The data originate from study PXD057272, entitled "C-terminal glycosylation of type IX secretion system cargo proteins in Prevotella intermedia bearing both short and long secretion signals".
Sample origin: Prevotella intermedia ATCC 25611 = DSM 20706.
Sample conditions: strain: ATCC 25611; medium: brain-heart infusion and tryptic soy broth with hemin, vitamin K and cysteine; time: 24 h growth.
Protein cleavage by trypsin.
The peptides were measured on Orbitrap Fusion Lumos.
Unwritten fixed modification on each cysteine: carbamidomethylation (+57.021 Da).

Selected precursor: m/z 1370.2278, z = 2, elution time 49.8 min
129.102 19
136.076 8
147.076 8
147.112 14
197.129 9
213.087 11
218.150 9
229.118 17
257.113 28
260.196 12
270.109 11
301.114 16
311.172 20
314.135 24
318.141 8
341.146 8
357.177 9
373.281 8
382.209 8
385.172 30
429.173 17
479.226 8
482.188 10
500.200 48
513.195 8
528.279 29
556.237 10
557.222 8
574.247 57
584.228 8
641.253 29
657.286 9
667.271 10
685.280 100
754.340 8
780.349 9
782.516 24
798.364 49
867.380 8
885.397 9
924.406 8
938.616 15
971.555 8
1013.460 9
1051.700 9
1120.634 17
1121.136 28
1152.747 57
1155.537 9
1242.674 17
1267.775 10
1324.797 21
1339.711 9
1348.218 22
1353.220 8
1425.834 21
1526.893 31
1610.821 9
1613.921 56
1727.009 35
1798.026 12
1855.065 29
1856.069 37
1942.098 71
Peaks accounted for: 129.102 y1-H2O, 147.112 y1, 229.118 a2, 257.113 b2, 260.196 y2, 301.114 int DGQ, 314.135 b3, 357.177 a4, 373.281 y3, 385.172 b4, 482.188 b5-H2O, 500.200 b5, 557.222 b6, 657.286 a7, 667.271 b7-H2O, 685.280 b7, 780.349 b8-H2O, 782.516 y7, 798.364 b8, 867.380 b9-H2O, 885.397 b9, 924.406 b10-H2O, 938.616 y8, 971.555 y19++, 1013.460 b11, 1051.700 y9, 1120.634 y22++, 1121.136 y22++ iso1, 1152.747 y10, 1267.775 y11, 1324.797 y12, 1425.834 y13, 1526.893 y14, 1613.921 y15, 1727.009 y16, 1855.065 y18, 1856.069 y18 iso1, 1942.098 y19
Best candidate: [Delta:H(2)C(2)]-TEGADGQISGALSTTGDTLRPALQIIK
Est. probability: 0.90
Modifications: an acetaldehyde adduct on the N-terminus; Monoisotopic mass: 2738.4450 Da; Share of listed intensity explained: 72%; Cleavages seen: 21 of 26; Precursor neutral mass: 2738.441 Da; Order not shown by the fragments: T1-E2, G10-A11, P21-Q24